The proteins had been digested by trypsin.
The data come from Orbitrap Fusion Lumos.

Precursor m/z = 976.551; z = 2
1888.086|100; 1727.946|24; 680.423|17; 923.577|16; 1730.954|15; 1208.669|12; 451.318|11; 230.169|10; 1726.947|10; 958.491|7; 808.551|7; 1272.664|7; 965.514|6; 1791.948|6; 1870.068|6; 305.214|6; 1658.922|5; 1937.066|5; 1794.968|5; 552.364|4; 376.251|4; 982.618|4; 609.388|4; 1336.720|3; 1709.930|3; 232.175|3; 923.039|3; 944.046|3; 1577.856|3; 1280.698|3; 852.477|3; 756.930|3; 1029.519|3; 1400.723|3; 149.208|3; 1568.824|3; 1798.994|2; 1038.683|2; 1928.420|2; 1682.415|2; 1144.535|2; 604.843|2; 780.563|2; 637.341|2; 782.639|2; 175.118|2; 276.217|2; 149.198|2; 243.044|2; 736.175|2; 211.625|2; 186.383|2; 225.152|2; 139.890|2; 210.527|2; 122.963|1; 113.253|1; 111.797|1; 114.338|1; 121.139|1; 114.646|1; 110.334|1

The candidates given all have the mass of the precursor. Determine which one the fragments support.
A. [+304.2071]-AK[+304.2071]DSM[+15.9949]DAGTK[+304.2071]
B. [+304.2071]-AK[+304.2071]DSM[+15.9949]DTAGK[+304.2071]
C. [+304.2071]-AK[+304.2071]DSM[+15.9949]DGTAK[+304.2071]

Candidate A: [+304.2071]-AK[+304.2071]DSM[+15.9949]DAGTK[+304.2071]. Count of matched b and y ions: 11 for A, 8 for B and 8 for C.

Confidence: 99%
Peak identities: 305.214 (tag ion) | 376.251 (b1) | 451.318 (y1) | 552.364 (y2) | 609.388 (y3) | 680.423 (y4) | 780.563 (a2) | 808.551 (b2) | 923.577 (b3) | 965.514 (y7-CH4SO) | 1029.519 (y7) | 1144.535 (y8) | 1208.669 (b6-CH4SO) | 1272.664 (b6) | 1400.723 (b8)